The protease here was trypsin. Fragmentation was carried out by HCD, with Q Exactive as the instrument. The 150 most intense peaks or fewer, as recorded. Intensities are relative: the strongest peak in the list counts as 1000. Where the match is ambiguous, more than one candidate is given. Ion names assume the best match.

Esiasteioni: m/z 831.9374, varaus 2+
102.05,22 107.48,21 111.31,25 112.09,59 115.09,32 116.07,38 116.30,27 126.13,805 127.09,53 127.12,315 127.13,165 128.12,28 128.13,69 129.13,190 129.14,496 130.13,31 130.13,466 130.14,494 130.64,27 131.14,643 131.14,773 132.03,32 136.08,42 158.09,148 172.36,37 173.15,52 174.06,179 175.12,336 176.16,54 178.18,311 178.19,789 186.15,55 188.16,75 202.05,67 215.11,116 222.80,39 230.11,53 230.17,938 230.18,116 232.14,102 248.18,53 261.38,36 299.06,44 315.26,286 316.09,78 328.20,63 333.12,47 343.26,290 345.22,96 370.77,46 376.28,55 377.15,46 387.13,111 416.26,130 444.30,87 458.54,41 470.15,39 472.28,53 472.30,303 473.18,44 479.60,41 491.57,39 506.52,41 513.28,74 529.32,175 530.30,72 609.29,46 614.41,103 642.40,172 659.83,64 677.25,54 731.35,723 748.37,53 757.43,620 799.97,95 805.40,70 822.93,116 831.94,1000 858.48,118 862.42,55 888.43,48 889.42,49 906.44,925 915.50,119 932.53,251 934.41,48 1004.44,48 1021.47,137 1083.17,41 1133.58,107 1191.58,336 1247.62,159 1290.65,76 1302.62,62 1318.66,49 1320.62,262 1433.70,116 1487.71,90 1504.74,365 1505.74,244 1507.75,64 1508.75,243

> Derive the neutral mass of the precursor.
From (m/z − 1.00728) × 2 we get 1661.860 Da.

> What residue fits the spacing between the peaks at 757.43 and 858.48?
The gap is 101.05, which matches threonine (T), residue mass 101.05.

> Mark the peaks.
102.05 (imm. E); 112.09 (imm. R-NH3); 126.13 (tag reporter); 127.12 (tag reporter); 127.13 (tag reporter); 128.12 (tag reporter); 128.13 (tag reporter); 129.13 (tag reporter); 129.14 (tag reporter); 130.13 (tag reporter); 130.13 (tag reporter); 130.14 (tag reporter); 131.14 (tag reporter); 131.14 (tag reporter); 158.09 (y1-NH3); 175.12 (y1); 215.11 (y2-NH3); 230.17 (whole tag); 232.14 (y2); 315.26 (a1); 328.20 (y3-NH3); 333.12 (int(W[Dioxidation]N)); 343.26 (b1); 345.22 (y3); 377.15 (int(TGW[Dioxidation])); 416.26 (y4); 444.30 (a2); 472.30 (b2); 513.28 (y5-NH3); 529.32 (b3); 530.30 (y5); 614.41 (a4); 642.40 (b4); 731.35 (y6-NH3); 748.37 (y6); 757.43 (b5); 805.40 (y7); 822.93 (parent-H2O²⁺); 831.94 (parent²⁺); 858.48 (b6); 888.43 (y8-H2O); 889.42 (y8-NH3); 906.44 (y8); 915.50 (b7); 1004.44 (y9-NH3); 1021.47 (y9); 1133.58 (b8); 1191.58 (y11); 1247.62 (b9); 1290.65 (a10); 1302.62 (y12-H2O); 1318.66 (b10); 1320.62 (y12)

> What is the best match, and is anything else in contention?
[TMT6plex]-LEGLDTGW[Dioxidation]NALGR (confidence 0.90)

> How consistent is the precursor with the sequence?
With a calculated m/z of 831.9361, the error comes to +1.6 ppm.

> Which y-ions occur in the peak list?
y1, y2, y3, y4, y5, y6, y7, y8, y9, y11 and y12.